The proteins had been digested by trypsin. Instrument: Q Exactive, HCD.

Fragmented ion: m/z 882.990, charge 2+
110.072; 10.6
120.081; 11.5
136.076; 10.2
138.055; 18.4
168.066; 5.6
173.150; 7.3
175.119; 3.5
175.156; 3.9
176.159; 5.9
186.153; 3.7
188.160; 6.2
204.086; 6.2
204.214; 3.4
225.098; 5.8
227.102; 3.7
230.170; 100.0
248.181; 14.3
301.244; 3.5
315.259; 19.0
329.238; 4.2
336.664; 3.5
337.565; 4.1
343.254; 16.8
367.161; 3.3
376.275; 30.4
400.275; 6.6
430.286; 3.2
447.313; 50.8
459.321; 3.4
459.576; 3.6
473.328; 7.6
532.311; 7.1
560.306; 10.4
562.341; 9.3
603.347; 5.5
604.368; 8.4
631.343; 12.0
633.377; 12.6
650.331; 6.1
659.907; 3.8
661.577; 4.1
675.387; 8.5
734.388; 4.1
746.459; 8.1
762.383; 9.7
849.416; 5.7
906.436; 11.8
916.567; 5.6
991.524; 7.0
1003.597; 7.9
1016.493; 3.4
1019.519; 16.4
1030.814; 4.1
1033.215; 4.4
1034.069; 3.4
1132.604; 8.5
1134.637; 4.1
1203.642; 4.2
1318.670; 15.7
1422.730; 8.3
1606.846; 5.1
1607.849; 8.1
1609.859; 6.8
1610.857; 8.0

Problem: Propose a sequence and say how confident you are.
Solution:
#1 [+229.1629]-IGC[+57.0215]AMSGLIADAK[+229.1629] | almost certain, 99%

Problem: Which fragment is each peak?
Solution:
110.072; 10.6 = none
120.081; 11.5 = none
136.076; 10.2 = none
138.055; 18.4 = none
168.066; 5.6 = none
173.150; 7.3 = none
175.119; 3.5 = none
175.156; 3.9 = none
176.159; 5.9 = none
186.153; 3.7 = none
188.160; 6.2 = none
204.086; 6.2 = none
204.214; 3.4 = none
225.098; 5.8 = none
227.102; 3.7 = none
230.170; 100.0 = whole tag
248.181; 14.3 = none
301.244; 3.5 = none
315.259; 19.0 = a1
329.238; 4.2 = none
336.664; 3.5 = none
337.565; 4.1 = none
343.254; 16.8 = b1
367.161; 3.3 = none
376.275; 30.4 = y1
400.275; 6.6 = b2
430.286; 3.2 = y2-NH3
447.313; 50.8 = y2
459.321; 3.4 = none
459.576; 3.6 = none
473.328; 7.6 = none
532.311; 7.1 = a3
560.306; 10.4 = b3
562.341; 9.3 = y3
603.347; 5.5 = y10^2
604.368; 8.4 = none
631.343; 12.0 = b4
633.377; 12.6 = y4
650.331; 6.1 = none
659.907; 3.8 = none
661.577; 4.1 = none
675.387; 8.5 = none
734.388; 4.1 = a5
746.459; 8.1 = y5
762.383; 9.7 = b5
849.416; 5.7 = b6
906.436; 11.8 = b7
916.567; 5.6 = y7
991.524; 7.0 = a8
1003.597; 7.9 = y8
1016.493; 3.4 = none
1019.519; 16.4 = b8
1030.814; 4.1 = none
1033.215; 4.4 = none
1034.069; 3.4 = none
1132.604; 8.5 = b9
1134.637; 4.1 = y9
1203.642; 4.2 = b10
1318.670; 15.7 = b11
1422.730; 8.3 = y12
1606.846; 5.1 = none
1607.849; 8.1 = none
1609.859; 6.8 = none
1610.857; 8.0 = none

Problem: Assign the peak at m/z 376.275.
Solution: m/z 376.275 represents y1, namely the last residue (K), charge 1+.

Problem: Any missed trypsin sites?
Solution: Missed cleavages: none.